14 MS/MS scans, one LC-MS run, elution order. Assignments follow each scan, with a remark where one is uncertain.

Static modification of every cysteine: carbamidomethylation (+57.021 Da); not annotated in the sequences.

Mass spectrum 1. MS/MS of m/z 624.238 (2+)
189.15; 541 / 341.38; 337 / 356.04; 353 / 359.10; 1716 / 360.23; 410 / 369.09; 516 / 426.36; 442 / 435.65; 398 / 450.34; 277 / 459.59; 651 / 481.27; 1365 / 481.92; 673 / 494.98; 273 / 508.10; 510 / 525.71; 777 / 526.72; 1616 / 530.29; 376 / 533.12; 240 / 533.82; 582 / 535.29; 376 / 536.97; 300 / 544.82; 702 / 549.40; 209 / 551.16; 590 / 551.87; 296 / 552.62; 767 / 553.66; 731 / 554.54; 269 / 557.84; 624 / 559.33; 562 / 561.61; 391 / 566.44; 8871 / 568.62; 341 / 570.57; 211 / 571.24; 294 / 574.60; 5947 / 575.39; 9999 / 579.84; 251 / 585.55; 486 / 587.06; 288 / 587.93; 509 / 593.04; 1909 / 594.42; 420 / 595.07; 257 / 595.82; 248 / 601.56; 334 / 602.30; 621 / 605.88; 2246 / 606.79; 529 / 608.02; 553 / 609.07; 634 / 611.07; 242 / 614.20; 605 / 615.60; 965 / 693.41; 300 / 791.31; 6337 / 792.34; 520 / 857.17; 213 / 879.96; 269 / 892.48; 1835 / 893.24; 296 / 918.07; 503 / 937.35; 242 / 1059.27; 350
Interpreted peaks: 426.36 y4, 593.04 y5 +S(ph), 791.31 y7 +PT, 892.48 y8 +T, 1059.27 y9 +S(ph), 189.15 b2 +ST, 356.04 b3 +S(ph), 693.41 y7-H3PO4, 481.27 y9-H3PO4 2+, 359.10 b4-H3PO4, 575.39 prec-H3PO4 2+, 360.23 b4-H3PO4 isotope, 792.34 y7 isotope
What it could be:
#1 STS(ph)TPTS(ph)PGPR	fairly high
Monoisotopic mass: 1246.4632 Da; Taxon: Mus musculus

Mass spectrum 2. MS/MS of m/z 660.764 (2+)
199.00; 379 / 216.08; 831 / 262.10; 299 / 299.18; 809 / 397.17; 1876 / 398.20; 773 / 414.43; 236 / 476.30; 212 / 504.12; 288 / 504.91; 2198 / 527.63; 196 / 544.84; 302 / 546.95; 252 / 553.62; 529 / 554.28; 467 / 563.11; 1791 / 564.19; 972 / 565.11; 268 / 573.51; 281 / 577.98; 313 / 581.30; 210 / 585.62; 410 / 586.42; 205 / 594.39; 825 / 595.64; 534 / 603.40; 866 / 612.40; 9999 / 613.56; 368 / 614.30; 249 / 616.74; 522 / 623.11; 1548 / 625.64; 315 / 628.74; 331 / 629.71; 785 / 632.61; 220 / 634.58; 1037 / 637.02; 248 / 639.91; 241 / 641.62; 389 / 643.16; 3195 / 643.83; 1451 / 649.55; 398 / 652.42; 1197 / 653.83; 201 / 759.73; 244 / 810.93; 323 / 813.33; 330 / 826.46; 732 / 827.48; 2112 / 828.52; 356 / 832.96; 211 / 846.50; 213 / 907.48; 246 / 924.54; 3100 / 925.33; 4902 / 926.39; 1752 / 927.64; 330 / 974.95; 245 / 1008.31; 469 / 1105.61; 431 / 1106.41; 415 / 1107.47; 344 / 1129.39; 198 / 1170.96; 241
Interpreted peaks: 262.10 y2 +SR, 827.48 y7, 924.54 y8 +P, 1105.61 y9 +T(ph), 216.08 b2 +SQ, 397.17 b3 +T(ph), 826.46 y8-H3PO4, 907.48 y8-NH3, 199.00 b2-NH3, 299.18 b3-H3PO4, 643.16 b5-H2O, 1129.39 b10-NH3, 563.11 b5-H3PO4 or y5, 828.52 y7 isotope
What it could be:
#1 SQT(ph)PS(ph)PSTLSR	low
#2 SQT(ph)PSPS(ph)TLSR	very low
#3 SQT(ph)PSPST(ph)LSR	very low
The peaks do not settle the modification site.
Taxon: Mus musculus

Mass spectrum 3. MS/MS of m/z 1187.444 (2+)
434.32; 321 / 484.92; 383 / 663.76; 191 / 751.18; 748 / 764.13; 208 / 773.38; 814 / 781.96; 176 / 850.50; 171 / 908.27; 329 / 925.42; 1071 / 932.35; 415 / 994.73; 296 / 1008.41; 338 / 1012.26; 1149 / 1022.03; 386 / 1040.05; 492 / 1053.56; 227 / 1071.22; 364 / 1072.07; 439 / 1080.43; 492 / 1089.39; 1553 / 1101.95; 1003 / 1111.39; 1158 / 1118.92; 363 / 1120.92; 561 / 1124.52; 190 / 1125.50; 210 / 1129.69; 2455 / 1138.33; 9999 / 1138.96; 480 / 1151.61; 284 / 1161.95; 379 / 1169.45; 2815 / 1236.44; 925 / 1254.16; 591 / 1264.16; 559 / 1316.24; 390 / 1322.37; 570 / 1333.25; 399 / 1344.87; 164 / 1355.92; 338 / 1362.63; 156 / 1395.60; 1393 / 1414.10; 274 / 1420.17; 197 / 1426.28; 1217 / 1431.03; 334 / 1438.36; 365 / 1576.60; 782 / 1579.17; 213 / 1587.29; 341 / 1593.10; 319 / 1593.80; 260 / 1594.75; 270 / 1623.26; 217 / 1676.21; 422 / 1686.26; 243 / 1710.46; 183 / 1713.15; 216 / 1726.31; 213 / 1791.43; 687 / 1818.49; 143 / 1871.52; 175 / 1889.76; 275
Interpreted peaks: 434.32 y3 +QMR, 751.18 y6 +STE, 925.42 y8 +SS, 1012.26 y9 +S, 1125.50 y10 +L, 1426.28 y13 +GDE, 484.92 b4, 1623.26 b14, 1710.46 b15 +S, 908.27 y8-NH3, 1236.44 y11-H2O, 1791.43 y16-H3PO4, 1871.52 y16-H2O, 764.13 b6-NH3, 1022.03 b9-H3PO4, 1101.95 b9-H2O, 1264.16 b11-H3PO4, 1438.36 b13-H3PO4, 1138.33 prec-H3PO4 2+
What it could be:
#1 IQQDS(ph)ES(ph)GDELSSSSTEQMR	high
Monoisotopic mass: 2372.8717 Da; Taxon: Mus musculus

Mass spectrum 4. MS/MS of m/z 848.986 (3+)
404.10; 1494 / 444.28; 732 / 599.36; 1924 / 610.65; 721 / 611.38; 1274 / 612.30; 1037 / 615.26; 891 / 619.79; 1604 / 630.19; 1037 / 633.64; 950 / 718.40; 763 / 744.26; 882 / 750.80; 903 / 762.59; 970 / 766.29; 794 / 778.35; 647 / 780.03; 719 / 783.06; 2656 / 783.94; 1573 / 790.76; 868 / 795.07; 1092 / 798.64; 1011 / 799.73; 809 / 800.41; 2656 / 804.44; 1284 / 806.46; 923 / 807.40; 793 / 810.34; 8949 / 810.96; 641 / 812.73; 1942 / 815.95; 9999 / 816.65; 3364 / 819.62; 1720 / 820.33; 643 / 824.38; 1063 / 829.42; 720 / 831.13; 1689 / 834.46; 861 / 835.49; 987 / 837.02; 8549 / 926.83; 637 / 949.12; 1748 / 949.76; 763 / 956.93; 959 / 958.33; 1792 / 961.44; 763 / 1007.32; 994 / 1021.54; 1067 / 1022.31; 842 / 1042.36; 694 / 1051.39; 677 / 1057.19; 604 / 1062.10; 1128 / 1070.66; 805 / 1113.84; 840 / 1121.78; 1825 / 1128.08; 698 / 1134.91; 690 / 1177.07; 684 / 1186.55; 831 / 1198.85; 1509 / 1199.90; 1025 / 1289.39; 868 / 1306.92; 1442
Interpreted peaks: 404.10 y3 +TQR, 810.34 y13 2+, 1051.39 y17 2+, 444.28 b5, 630.19 b7 +SV, 956.93 b17 2+, 1007.32 b18 2+ +T, 1121.78 b20 2+ +QT, 615.26 y5-H2O, 610.65 y10-H3PO4 2+, 1042.36 y17-H2O 2+, 1177.07 b21-H2O 2+, 958.33 y15 2+ or b18-H3PO4 2+, 815.95 prec-H3PO4 3+
What it could be:
#1 ASDLGSVT(ph)DSDVDCT(ph)DNTQTQR	very low
#2 ASDLGSVT(ph)DS(ph)DVDCTDNTQTQR	very low
#3 ASDLGS(ph)VTDSDVDCT(ph)DNTQTQR	very low
#4 ASDLGSVTDS(ph)DVDCT(ph)DNTQTQR	very low
The peaks do not settle the modification site.

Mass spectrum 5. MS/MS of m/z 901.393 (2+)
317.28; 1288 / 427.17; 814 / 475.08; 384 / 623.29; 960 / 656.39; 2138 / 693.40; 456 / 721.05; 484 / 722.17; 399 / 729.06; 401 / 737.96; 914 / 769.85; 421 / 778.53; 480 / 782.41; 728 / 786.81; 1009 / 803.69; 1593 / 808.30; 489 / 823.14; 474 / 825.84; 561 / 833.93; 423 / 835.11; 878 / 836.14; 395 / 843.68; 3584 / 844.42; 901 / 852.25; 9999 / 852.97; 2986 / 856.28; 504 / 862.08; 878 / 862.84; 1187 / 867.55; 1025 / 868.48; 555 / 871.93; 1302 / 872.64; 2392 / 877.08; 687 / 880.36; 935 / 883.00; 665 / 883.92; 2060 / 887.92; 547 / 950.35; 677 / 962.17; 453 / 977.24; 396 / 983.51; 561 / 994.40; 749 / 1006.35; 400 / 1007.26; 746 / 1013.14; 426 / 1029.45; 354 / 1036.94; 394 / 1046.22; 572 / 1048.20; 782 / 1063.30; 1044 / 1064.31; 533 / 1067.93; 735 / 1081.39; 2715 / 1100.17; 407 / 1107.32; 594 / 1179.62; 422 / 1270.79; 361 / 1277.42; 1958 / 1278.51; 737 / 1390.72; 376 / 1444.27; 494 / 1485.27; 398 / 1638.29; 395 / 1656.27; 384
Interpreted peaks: 317.28 y3 +GIK, 656.39 y6 +PEL, 880.36 y8 +GS(ph), 994.40 y9 +N, 1081.39 y10 +S, 1277.42 y12 +PV, 786.81 y14 2+ +QS(ph), 721.05 b6, 808.30 b7 +S, 782.41 y8-H3PO4, 977.24 y9-NH3, 983.51 y10-H3PO4, 1063.30 y10-H2O, 1179.62 y12-H3PO4, 737.96 y14-H3PO4 2+, 427.17 b4-H3PO4, 623.29 b6-H3PO4, 962.17 b9-NH3, 1048.20 b10-H3PO4, 693.40 a6, 852.25 prec-H3PO4 2+, 1064.31 y10-H2O isotope, 1278.51 y12 isotope
What it could be:
#1 TQQS(ph)PVSNGS(ph)PELGIK	high
Monoisotopic mass: 1800.7696 Da; Taxon: Mus musculus

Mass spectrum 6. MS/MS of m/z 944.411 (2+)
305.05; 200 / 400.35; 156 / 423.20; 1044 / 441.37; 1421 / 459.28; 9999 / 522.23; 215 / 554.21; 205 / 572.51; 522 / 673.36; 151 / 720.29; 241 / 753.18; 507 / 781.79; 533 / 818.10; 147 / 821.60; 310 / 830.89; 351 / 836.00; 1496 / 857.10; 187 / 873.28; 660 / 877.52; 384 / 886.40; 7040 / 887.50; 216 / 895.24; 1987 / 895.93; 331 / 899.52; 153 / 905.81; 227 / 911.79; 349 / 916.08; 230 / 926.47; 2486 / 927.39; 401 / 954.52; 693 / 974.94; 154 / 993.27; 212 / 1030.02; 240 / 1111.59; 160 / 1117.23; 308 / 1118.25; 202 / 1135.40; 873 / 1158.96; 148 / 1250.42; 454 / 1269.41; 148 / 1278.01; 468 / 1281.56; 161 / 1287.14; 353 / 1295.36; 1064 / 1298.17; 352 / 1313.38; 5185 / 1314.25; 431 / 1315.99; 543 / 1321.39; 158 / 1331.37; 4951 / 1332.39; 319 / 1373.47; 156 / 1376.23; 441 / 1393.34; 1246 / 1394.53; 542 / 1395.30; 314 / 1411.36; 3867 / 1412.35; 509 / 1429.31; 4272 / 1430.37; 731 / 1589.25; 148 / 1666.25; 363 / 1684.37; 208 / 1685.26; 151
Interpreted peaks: 305.05 y3 +TGK, 459.28 y5 +PG, 673.36 y7 +TI, 954.52 y10 +PPS, 1135.40 y11 +T(ph), 1250.42 y12 +D, 830.89 y16 2+, 753.18 b7, 1429.31 b13, 441.37 y5-H2O, 554.21 y6-H2O, 781.79 y16-H3PO4 2+, 836.00 b8-H3PO4, 916.08 b8-H2O, 1117.23 b11-H3PO4, 1331.37 b13-H3PO4, 1411.36 b13-H2O, 895.24 prec-H3PO4 2+, 1118.25 b11-H3PO4 isotope, 1332.39 b13-H3PO4 isotope, 1430.37 b13 isotope
What it could be:
#1 NLATS(ph)ADT(ph)PPSTIPGTGK	medium
#2 NLAT(ph)SADT(ph)PPSTIPGTGK	very low
The peaks do not settle the modification site.
Taxon: Mus musculus

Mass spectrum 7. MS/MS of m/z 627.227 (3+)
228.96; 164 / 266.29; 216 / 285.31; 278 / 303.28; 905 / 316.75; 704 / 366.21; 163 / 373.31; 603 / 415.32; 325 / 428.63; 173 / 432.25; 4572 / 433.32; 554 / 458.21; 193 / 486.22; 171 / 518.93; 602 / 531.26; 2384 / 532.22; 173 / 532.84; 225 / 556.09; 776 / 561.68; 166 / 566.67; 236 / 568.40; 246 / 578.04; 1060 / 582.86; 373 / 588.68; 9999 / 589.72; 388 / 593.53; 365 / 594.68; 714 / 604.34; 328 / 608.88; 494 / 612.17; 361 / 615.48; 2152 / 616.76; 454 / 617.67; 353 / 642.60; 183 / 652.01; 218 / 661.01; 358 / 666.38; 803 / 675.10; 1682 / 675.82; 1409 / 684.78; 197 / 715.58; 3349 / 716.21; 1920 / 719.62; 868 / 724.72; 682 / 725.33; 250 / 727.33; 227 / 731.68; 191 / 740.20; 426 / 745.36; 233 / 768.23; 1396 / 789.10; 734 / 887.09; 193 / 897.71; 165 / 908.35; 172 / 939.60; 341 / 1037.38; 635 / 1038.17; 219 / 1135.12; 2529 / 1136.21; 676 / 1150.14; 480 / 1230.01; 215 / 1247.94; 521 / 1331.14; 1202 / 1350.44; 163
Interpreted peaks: 303.28 y2 +QR, 432.25 y3 +E, 531.26 y4 +V, 266.29 y4 2+, 316.75 y5 2+ +T, 745.36 y6 +L, 373.31 y6 2+, 1135.12 b8, 568.40 b8 2+, 675.10 b10 2+ +LT, 724.72 b11 2+ +V, 727.33 y6-H2O, 768.23 y12-H2O 2+, 908.35 b7-H3PO4, 1037.38 b8-H3PO4, 666.38 b10-H2O 2+, 1350.44 b11-H3PO4, 715.58 b11-H2O 2+, 740.20 b12-H3PO4 2+, 615.48 b9-H2O 2+ or y5-NH3, 433.32 y3 isotope, 532.22 y4 isotope, 1136.21 b8 isotope
What it could be:
#1 YYS(ph)DS(ph)DDELTVEQR	low
#2 Y(ph)YSDS(ph)DDELTVEQR	very low
#3 Y(ph)YS(ph)DSDDELTVEQR	very low
#4 YY(ph)SDS(ph)DDELTVEQR	very low
The peaks do not settle the modification site.
Taxon: Mus musculus

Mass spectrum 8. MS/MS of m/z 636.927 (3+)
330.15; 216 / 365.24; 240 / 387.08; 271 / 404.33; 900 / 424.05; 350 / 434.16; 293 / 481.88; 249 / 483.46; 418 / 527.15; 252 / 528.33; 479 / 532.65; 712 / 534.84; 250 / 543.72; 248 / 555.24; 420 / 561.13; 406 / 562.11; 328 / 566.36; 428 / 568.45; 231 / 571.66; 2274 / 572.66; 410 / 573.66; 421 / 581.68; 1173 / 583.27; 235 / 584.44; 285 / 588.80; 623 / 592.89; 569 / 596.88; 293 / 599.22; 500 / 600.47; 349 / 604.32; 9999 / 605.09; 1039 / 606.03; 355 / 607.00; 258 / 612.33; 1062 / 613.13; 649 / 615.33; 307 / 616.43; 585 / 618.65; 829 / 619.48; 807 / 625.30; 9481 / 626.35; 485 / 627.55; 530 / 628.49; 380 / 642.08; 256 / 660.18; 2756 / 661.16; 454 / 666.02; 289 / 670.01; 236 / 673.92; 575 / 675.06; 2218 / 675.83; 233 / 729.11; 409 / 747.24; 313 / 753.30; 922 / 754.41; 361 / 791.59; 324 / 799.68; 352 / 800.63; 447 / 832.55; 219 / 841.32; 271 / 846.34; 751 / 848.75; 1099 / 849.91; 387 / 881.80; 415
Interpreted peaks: 404.33 y3 +QEK, 625.30 y10 2+, 675.06 y11 2+ +V, 561.13 b5, 660.18 b6 +V, 747.24 b7 +S, 846.34 b8 +V, 753.30 b13 2+, 581.68 y9 2+ or b10-H2O 2+, 604.32 prec-H3PO4 3+, 661.16 b6 isotope
What it could be:
#1 SCLAEVSVS(ph)S(ph)PEVQEK	fairly high
Monoisotopic mass: 1907.7625 Da; Taxon: Mus musculus

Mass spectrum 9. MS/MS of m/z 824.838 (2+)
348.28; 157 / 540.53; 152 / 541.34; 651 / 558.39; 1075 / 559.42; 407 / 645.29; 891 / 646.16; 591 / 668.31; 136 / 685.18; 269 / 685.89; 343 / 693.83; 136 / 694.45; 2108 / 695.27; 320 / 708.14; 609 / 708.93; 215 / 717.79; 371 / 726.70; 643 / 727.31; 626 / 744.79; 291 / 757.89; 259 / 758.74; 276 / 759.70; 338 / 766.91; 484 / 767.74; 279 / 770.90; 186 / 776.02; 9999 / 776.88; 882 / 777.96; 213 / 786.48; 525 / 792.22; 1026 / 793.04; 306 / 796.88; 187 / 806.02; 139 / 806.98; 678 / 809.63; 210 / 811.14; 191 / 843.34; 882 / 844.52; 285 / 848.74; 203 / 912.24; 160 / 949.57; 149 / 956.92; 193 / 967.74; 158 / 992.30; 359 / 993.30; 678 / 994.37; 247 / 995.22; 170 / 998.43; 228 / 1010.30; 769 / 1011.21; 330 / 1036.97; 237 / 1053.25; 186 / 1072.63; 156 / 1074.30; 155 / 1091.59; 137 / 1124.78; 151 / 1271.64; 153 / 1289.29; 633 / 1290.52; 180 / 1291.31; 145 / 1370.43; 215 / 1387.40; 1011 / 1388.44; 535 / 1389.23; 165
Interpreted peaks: 558.39 y5, 645.29 y6 +S, 843.34 y8 +PT, 1010.30 y9 +S(ph), 1387.40 y12 +PS(ph)L, 694.45 y12 2+, 992.30 y9-H2O, 708.14 b6-H3PO4, 776.02 prec-H3PO4 2+, 559.42 y5 isotope, 844.52 y8 isotope, 1011.21 y9 isotope
What it could be:
#1 TCPS(ph)LS(ph)PTSPLSNK	fairly high
#2 TCPSLS(ph)PTS(ph)PLSNK	very low
The peaks do not settle the modification site.
Monoisotopic mass: 1647.6617 Da; Taxon: Mus musculus

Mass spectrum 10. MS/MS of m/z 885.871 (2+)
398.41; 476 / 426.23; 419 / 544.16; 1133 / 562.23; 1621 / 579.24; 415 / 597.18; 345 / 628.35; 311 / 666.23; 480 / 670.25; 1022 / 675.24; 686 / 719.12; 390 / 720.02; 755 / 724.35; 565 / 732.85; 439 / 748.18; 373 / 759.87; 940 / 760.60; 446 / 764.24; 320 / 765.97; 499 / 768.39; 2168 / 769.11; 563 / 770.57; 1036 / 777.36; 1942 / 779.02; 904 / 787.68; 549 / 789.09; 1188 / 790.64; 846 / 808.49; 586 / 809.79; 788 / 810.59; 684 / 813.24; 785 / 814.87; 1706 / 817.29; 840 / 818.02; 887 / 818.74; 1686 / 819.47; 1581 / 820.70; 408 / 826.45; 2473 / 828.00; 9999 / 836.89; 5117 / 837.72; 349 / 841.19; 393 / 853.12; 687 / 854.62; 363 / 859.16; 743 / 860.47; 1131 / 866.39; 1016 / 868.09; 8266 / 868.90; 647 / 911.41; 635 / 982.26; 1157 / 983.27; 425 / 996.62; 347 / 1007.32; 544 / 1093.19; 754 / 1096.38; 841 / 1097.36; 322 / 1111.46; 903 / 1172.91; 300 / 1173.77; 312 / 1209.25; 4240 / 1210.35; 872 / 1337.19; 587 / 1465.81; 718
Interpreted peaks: 562.23 y5, 675.24 y6 +I, 789.09 y7 +N, 860.47 y8 +A, 1007.32 y9 +F, 764.24 b6, 911.41 b7 +F, 982.26 b8 +A, 1096.38 b9 +N, 1209.25 b10 +I, 826.45 b14 2+, 544.16 y5-H2O, 579.24 b5-H3PO4, 666.23 b6-H3PO4, 813.24 b7-H3PO4, 1111.46 b10-H3PO4, 777.36 b14-H3PO4 2+, 836.89 prec-H3PO4 2+, 983.27 b8 isotope, 1097.36 b9 isotope, 1210.35 b10 isotope
What it could be:
#1 LKS(ph)S(ph)TSFANIQENAT	very low
#2 LKS(ph)STS(ph)FANIQENAT	very low
#3 LKSS(ph)TS(ph)FANIQENAT	very low
#4 LKSS(ph)T(ph)SFANIQENAT	very low
The peaks do not settle the modification site.
Taxon: Mus musculus

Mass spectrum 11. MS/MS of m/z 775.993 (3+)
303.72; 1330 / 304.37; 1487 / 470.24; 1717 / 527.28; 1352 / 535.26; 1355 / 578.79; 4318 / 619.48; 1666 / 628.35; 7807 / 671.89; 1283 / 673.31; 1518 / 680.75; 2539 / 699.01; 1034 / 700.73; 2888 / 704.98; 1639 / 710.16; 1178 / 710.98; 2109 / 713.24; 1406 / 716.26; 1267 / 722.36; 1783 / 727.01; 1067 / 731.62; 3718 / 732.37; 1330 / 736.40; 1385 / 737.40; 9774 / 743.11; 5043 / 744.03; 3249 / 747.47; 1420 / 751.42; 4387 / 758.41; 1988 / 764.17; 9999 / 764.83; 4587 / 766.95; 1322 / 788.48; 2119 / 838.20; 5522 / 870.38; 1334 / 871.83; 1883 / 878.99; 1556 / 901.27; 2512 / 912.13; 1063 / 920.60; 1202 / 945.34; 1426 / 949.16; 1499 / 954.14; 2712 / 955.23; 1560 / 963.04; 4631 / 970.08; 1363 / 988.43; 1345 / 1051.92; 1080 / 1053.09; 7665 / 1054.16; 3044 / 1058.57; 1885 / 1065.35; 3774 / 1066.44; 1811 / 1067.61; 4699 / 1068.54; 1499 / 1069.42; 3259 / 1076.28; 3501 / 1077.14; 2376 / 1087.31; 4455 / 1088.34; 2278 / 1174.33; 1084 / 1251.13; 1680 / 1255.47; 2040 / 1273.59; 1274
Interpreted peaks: 751.42 y5, 838.20 y6 +S, 1053.09 y8 +SQ, 527.28 y8 2+, 713.24 y12 2+, 920.60 y16 2+, 901.27 b8, 988.43 b9 +S, 1087.31 b10 +V, 1174.33 b11 +S, 1273.59 b12 +V, 680.75 b13 2+ +S, 788.48 b15 2+ +QS, 871.83 b16 2+ +S(ph), 1076.28 b19 2+ +S(ph)LE, 949.16 y7-NH3, 535.26 b10-H2O 2+, 578.79 b11-H2O 2+, 1255.47 b12-H2O, 628.35 b12-H2O 2+, 671.89 b13-H2O 2+, 963.04 b18-H3PO4 2+, 1067.61 b19-H2O 2+, 743.11 prec-H3PO4 3+, 1054.16 y8 isotope, 1088.34 b10 isotope
What it could be:
#1 QPTCTELASVSVSQSS(ph)S(ph)LER	medium
#2 QPTCTELASVSVSQS(ph)SS(ph)LER	very low
#3 QPTCTELASVSVSQS(ph)S(ph)SLER	very low
The peaks do not settle the modification site.

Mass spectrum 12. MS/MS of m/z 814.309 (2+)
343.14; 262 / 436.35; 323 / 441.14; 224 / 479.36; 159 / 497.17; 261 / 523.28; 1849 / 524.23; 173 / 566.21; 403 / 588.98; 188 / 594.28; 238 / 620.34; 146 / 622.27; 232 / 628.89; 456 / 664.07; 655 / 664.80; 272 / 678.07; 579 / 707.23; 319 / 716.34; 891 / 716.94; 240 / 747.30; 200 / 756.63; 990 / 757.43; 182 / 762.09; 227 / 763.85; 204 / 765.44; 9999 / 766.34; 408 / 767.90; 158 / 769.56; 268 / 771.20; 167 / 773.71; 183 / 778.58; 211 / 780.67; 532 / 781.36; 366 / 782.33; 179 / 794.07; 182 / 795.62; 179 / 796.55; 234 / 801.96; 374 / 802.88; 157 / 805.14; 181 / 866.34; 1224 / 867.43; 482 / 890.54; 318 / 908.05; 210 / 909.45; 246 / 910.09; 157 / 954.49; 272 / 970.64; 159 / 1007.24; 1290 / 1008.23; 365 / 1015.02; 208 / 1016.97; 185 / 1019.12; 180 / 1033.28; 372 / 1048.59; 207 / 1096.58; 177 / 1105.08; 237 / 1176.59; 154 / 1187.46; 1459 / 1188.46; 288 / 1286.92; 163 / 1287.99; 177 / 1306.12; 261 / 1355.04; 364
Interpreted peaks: 436.35 y3 +NFR, 523.28 y4 +S, 622.27 y5 +V, 866.34 y7 +PF, 1033.28 y8 +S(ph), 1187.46 y10 +PG, 594.28 y10 2+, 441.14 b4, 762.09 b7 +PGS(ph), 628.89 y11-H3PO4 2+, 343.14 b4-H3PO4, 497.17 b6-H3PO4, 664.07 b7-H3PO4, 1007.24 b10-H3PO4, 765.44 prec-H3PO4 2+, 524.23 y4 isotope, 867.43 y7 isotope, 1008.23 b10-H3PO4 isotope, 1188.46 y10 isotope
What it could be:
#1 SGES(ph)PGS(ph)PFVSNFR	medium
#2 S(ph)GESPGS(ph)PFVSNFR	very low
The peaks do not settle the modification site.

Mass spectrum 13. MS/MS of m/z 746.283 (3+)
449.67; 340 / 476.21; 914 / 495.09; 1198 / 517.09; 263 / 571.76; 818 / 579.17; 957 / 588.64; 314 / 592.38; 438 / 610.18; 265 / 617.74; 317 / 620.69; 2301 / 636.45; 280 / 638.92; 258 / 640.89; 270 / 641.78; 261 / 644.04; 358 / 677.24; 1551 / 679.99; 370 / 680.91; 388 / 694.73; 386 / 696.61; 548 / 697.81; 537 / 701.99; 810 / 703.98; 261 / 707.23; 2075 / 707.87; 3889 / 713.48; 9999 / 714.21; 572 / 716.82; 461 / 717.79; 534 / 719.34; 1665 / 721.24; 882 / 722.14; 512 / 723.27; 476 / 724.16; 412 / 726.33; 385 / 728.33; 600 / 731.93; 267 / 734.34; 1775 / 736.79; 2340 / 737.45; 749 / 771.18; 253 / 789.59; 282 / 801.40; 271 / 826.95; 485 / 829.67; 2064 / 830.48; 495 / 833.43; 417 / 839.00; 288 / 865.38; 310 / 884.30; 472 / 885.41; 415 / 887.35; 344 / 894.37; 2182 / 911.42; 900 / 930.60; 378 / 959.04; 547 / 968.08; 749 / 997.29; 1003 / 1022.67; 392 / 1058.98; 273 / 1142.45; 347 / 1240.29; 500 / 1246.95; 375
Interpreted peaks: 476.21 y4, 887.35 y7 +S(ph)DE, 592.38 y9 2+ +S(ph)E, 1240.29 y10 +G, 620.69 y10 2+, 677.24 y11 2+ +L, 801.40 y13 2+ +TF, 829.67 y14 2+ +G, 894.37 y15 2+ +E, 579.17 b5, 884.30 b8 +GTF, 997.29 b9 +L, 1142.45 y10-H3PO4, 571.76 y10-H3PO4 2+, 701.99 y12-H3PO4 2+, 719.34 b7-H2O, 713.48 prec-H3PO4 3+
What it could be:
#1 SSQFEGTFLGS(ph)ES(ph)DEDSVR	fairly high
#2 SSQFEGTFLGS(ph)ESDEDS(ph)VR	very low
The peaks do not settle the modification site.
Monoisotopic mass: 2235.8246 Da; Taxon: Mus musculus

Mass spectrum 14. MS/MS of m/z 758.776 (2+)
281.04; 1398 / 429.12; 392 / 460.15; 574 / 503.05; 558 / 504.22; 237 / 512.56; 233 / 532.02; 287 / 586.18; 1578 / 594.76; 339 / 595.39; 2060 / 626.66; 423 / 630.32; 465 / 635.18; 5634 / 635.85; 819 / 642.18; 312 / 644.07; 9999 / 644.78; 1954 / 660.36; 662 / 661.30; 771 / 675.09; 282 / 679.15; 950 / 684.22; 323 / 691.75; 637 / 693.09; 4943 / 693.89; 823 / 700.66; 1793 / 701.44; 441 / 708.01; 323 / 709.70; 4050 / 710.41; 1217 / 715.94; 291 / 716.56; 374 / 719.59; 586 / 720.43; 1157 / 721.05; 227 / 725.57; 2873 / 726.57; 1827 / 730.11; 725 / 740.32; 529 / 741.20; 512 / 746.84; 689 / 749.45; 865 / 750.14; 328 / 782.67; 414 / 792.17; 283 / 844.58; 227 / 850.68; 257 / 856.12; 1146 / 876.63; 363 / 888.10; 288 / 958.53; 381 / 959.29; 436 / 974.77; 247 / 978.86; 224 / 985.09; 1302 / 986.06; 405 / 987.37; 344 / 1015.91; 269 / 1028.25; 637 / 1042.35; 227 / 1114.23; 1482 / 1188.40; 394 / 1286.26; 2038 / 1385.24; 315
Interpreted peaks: 532.02 y5, 661.30 y6 +E, 792.17 y7 +M, 959.29 y8 +S(ph), 856.12 b6, 985.09 b7 +E, 1114.23 b8 +E, 586.18 b9 2+ +G, 1286.26 b10 +D, 1385.24 b11 +V, 693.09 b11 2+, 460.15 b4-H3PO4, 708.01 b5-NH3, 1188.40 b10-H3PO4, 594.76 b10-H3PO4 2+, 644.07 b11-H3PO4 2+ or b10 2+, 709.70 prec-H3PO4 2+, 749.45 prec-H2O 2+, 986.06 b7 isotope
What it could be:
#1 RS(ph)SFS(ph)MEEGDVL	low
#2 RSS(ph)FS(ph)MEEGDVL	low
The peaks do not settle the modification site.
Taxon: Mus musculus

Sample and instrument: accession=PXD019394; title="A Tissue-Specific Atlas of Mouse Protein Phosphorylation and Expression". This sample is of Mus musculus origin. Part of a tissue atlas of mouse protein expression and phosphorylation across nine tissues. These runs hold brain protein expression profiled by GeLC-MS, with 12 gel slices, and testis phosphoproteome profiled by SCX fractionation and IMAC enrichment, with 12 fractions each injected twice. Recorded for this sample: run type: fraction series; material: testis; extract: phosphopeptides, SCX-IMAC enrichment; fraction: 2. For digestion, trypsin was used. Instrument: LTQ Orbitrap, CID. The fragment scans are low resolution (about ±0.5 m/z).